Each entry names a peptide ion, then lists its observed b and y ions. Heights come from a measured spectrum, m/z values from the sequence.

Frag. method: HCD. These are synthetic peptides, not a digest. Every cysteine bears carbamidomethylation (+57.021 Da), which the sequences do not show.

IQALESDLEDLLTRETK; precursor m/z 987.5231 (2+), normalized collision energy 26
1732.896|0.25 "y15",1726.886|0.22 "b15",1661.859|0.17 "y14",1548.775|0.43 "y13"
1419.733|0.60 "y12",1332.701|0.15 "y11",1227.610|0.05 "b11",1217.674|0.43 "y10"
1114.526|0.42 "b10",1104.589|0.31 "y9",999.499|0.13 "b9",975.547|0.32 "y8"
930.981|0.37 "y16++",914.470|0.24 "b16++",870.457|0.15 "b8",866.952|1.00 "y15++"
863.947|0.06 "b15++",860.520|0.78 "y7",831.433|0.28 "y14++",774.891|0.14 "y13++"
757.373|0.32 "b7",747.436|0.22 "y6",710.370|0.06 "y12++",634.352|0.28 "y5"
555.314|0.27 "b5",533.304|0.19 "y4",426.271|0.23 "b4",377.203|0.04 "y3"
313.187|0.81 "b3",248.160|0.38 "y2",242.150|0.56 "b2",147.113|0.06 "y1"

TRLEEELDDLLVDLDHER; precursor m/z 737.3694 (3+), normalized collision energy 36
1327.674|0.10 "b11",1214.590|0.36 "b10",1109.595|0.03 "y9",1101.506|1.00 "b9"
996.511|0.26 "y8",986.479|0.13 "b8",885.444|0.03 "b15++",883.427|0.58 "y7"
871.452|0.07 "b7",784.358|0.60 "y6",758.368|0.33 "b6",670.328|0.10 "y11++"
669.331|0.27 "y5",629.325|0.11 "b5",556.247|0.13 "y4",551.257|0.06 "b9++"
500.283|0.08 "b4",498.759|0.02 "y8++",493.743|0.02 "b8++",442.217|0.14 "y7++"
441.220|0.45 "y3",436.230|0.02 "b7++",392.683|0.06 "y6++",335.169|0.03 "y5++"
304.162|0.03 "y2",258.156|0.02 "b2",221.114|0.03 "y3++",175.119|0.11 "y1"

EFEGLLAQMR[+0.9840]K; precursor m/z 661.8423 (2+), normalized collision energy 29
1046.566|0.39 "y9",917.524|0.67 "y8",860.502|0.14 "y7",760.388|0.03 "b7"
747.418|1.00 "y6",689.350|0.03 "b6",634.334|0.86 "y5",576.266|0.12 "b5"
563.297|0.28 "y4",463.182|0.08 "b4",435.238|0.23 "y3",406.161|0.08 "b3"
304.198|0.17 "y2",277.118|0.33 "b2",147.113|0.23 "y1"

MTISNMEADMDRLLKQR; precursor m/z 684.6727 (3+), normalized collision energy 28
960.985|0.36 "y16++",910.461|0.63 "y15++",853.919|1.00 "y14++",810.403|0.29 "y13++"
753.382|0.18 "y12++",687.862|0.20 "y11++",623.340|0.10 "y10++",587.822|0.01 "y9++"
530.308|0.06 "y8++",433.212|0.01 "b4",407.275|0.02 "y6++",233.095|0.23 "b2"
175.119|0.02 "y1"

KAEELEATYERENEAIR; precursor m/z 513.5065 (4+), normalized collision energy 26
872.436|0.04 "b8",771.388|0.17 "b7",740.855|0.17 "y12++",700.351|0.33 "b6"
676.334|0.92 "y11++",640.815|0.83 "y10++",602.326|0.02 "y5",590.291|1.00 "y9++"
571.309|0.40 "b5",508.760|0.50 "y8++",488.283|0.01 "y4",458.225|0.28 "b4"
451.225|0.03 "y11+++",444.238|0.07 "y7++",436.722|0.04 "b8++",427.546|0.12 "y10+++"
393.863|0.08 "y9+++",386.198|0.02 "b7++",359.240|0.06 "y3",350.679|0.06 "b6++"
329.182|0.04 "b3",288.203|0.03 "y2",286.158|0.02 "b5++",175.119|0.03 "y1"

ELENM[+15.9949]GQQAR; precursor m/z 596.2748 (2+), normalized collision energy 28
949.416|0.54 "y8",820.373|0.56 "y7",706.330|0.31 "y6",559.295|1.00 "y5"
531.753|0.08 "y9++",502.273|0.07 "y4",410.690|0.20 "y7++",374.215|0.49 "y3"
246.156|0.29 "y2",243.134|0.24 "b2",175.119|0.28 "y1"

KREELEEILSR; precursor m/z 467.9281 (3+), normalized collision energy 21
1027.542|0.02 "b8",914.458|0.12 "b7",785.415|0.10 "b6",746.404|0.16 "y6"
656.373|0.12 "b5",637.341|0.02 "y10++",617.362|0.65 "y5",614.333|0.03 "b10++"
570.817|0.15 "b9++",543.289|0.05 "b4",514.275|0.58 "b8++",488.319|0.63 "y4"
457.733|0.75 "b7++",430.248|0.05 "y7++",393.211|0.63 "b6++",375.235|1.00 "y3"
373.706|0.04 "y6++",328.690|0.16 "b5++",309.184|0.06 "y5++",272.148|0.02 "b4++"
262.151|0.32 "y2",244.663|0.11 "y4++",188.121|0.02 "y3++",175.119|0.08 "y1"